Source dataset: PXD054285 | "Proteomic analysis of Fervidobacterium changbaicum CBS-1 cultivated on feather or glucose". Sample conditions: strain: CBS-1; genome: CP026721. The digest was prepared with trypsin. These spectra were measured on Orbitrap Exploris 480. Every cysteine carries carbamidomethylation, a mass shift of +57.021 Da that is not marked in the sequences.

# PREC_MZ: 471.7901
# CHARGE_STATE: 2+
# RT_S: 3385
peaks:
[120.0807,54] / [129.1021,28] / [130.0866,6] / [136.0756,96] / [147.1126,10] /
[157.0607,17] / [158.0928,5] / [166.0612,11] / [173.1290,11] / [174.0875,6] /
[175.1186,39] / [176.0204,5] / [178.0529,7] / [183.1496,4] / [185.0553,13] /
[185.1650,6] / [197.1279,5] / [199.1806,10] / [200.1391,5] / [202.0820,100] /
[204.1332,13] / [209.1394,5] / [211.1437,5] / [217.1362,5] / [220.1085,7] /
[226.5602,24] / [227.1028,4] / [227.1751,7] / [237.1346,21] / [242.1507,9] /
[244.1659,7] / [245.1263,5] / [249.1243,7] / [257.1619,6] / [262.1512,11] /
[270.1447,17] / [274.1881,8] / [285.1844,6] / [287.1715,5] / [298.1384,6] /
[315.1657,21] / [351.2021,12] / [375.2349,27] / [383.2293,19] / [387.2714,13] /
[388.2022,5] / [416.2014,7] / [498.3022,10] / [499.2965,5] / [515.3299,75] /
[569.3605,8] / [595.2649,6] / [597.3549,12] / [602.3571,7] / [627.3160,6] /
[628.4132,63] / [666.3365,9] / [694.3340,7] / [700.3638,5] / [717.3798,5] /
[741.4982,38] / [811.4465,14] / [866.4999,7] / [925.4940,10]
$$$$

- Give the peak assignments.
  y1 at 175.1186; y2 at 274.1881; y3 at 387.2714; y4 at 515.3299; y5 at 628.4132; y6 at 741.4982; b2 at 202.0820; b3 at 315.1657; y1-NH3 at 158.0928; y2-NH3 at 257.1619; y4-NH3 at 498.3022; b2-NH3 at 185.0553; b3-NH3 at 298.1384; a2 at 174.0875; a3 at 287.1715; internal LI-CO at 199.1806; internal LI at 227.1751; internal IQ at 242.1507

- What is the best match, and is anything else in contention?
  SNLIQIVR [firm, 99%]

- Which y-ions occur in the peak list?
  y1, y2, y3, y4, y5 and y6.

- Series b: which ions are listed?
  b2 and b3.

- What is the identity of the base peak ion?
  The peak at m/z 202.0820 belongs to b2, i.e. the first 2 residues (SN), charge 1+.